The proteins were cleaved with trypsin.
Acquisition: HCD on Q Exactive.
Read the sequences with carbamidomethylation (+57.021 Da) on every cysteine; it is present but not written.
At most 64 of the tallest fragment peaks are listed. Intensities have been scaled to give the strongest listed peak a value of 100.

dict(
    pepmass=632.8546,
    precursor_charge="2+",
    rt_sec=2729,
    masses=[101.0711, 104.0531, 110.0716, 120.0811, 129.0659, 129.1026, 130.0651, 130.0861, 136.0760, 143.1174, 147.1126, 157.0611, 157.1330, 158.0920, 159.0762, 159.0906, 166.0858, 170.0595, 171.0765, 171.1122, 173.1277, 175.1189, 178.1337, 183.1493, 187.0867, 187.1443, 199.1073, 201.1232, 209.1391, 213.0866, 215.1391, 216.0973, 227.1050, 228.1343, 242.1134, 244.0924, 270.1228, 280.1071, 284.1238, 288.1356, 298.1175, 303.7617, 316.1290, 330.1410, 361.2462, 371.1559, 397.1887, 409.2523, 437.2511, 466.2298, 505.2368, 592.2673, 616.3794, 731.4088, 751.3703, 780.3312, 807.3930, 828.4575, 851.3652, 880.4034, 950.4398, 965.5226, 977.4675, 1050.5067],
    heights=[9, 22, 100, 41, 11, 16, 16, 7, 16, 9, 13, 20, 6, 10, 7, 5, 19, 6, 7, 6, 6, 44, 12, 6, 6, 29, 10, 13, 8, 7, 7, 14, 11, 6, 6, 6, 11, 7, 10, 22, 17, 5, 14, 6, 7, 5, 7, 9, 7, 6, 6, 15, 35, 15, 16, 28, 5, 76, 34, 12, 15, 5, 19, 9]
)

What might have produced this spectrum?
LSVHPDASLLGR (0.99)

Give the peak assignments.
110.0716 → imm. H
158.0920 → y(1)-NH3
173.1277 → a(2)
175.1189 → y(1)
201.1232 → b(2)
284.1238 → int(PDA)
371.1559 → int(PDAS)
437.2511 → b(4)
616.3794 → y(6)
731.4088 → y(7)
807.3930 → b(8)
828.4575 → y(8)
965.5226 → y(9)